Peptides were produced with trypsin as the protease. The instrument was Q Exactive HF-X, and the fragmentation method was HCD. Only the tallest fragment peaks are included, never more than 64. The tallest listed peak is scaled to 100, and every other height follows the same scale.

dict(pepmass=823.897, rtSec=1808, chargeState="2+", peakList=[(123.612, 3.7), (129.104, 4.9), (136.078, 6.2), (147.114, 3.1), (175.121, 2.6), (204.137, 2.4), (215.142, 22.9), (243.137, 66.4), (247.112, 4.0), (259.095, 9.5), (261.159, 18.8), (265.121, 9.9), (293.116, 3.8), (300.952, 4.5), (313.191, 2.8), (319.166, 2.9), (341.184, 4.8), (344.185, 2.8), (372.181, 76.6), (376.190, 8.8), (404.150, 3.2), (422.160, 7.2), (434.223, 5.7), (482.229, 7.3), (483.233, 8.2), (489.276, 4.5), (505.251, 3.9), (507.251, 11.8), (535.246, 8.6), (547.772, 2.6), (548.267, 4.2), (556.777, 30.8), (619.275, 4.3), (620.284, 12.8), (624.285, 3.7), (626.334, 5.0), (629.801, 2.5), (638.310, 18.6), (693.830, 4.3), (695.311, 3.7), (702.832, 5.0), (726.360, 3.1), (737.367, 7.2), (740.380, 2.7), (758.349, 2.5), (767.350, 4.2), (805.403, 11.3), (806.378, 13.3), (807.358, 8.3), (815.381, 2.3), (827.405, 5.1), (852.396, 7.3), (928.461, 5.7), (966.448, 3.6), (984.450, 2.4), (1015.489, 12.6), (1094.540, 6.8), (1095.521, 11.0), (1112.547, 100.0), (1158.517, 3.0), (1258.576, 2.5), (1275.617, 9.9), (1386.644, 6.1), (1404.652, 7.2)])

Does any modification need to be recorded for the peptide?
No reportable modification.

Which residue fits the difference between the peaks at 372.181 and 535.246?
Taking the difference yields 163.065, in agreement with tyrosine (Y), residue mass 163.063.

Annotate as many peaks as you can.
y1 +K at 147.11 | y2 +N at 261.16 | y3 +D at 376.19 | y4 +I at 489.28 | y5 +H at 626.33 | y6 +N at 740.38 | y7 +S at 827.41 | y8 +T at 928.46 | y9 +S at 1015.49 | y10 +P at 1112.55 | y10++ at 556.78 | y11 +Y at 1275.62 | y11++ at 638.31 | y12 +E at 1404.65 | y12++ at 702.83 | y13++ +E at 767.35 | b2 +IE at 243.14 | b3 +E at 372.18 | b4 +Y at 535.25 | b10 at 1158.52 | b12 +ID at 1386.64 | y1-H2O at 129.10 | y10-H2O at 1094.54 | y10-NH3 at 1095.52 | y10-H2O++ at 547.77 | y10-NH3++ at 548.27 | y11-NH3 at 1258.58 | y11-NH3++ at 629.80 | y12-H2O++ at 693.83 | y13-H2O++ at 758.35 | a2 at 215.14 | a3 at 344.19 | a4 at 507.25 | precursor-NH3++ at 815.38 | internal EE at 259.10 | internal EY-CO at 265.12 | internal EY at 293.12 | internal EEY-H2O at 404.15 | internal EEY at 422.16 | internal PSTSNH at 624.29 | Y immonium at 136.08

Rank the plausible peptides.
IEEYPSTSNHIDNK
How sure: 99%

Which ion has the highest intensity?
The identity of the m/z 1112.547 peak is y10: the last 10 residues (PSTSNHIDNK), charge 1+.